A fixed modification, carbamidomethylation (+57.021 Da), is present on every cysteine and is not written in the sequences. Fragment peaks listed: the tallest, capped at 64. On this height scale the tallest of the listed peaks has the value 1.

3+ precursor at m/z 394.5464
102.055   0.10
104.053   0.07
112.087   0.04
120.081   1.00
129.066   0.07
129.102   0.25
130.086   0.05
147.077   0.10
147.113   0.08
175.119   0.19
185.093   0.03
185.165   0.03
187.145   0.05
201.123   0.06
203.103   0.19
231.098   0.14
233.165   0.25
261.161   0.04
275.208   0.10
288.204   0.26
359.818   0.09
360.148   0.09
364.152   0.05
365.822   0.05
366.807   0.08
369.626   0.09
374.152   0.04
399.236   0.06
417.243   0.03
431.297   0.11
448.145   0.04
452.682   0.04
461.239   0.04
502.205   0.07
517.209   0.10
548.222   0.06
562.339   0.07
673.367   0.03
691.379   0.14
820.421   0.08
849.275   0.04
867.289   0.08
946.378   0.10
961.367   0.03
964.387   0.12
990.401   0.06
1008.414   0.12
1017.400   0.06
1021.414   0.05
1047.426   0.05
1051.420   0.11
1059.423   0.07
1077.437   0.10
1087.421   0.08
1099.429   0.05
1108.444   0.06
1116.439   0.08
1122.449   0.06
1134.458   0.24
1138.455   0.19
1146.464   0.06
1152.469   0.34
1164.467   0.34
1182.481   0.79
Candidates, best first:
  FLTEEMGVKK: near certain, 99%
PTMs: none
Chemical formula: C53H88N12O16S
Calculated mass: 1180.6162 Da
Precursor error: +1.0 ppm
Matched intensity: 31%
Backbone bonds with an ion: 7 of 9
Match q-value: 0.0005
Observed mass: 1180.617 Da
Identified fragments: 102.055 imm. E | 104.053 imm. M | 120.081 imm. F | 129.102 y1-H2O | 130.086 y1-NH3 | 147.113 y1 | 233.165 a2 | 261.161 b2 | 275.208 y2 | 431.297 y4 | 461.239 y8++ | 562.339 y5 | 673.367 y6-H2O | 691.379 y6 | 820.421 y7

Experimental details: Enzyme: trypsin. Acquisition was done on Orbitrap Fusion. The software merged each recognised isotope cluster into one peak at charge 1.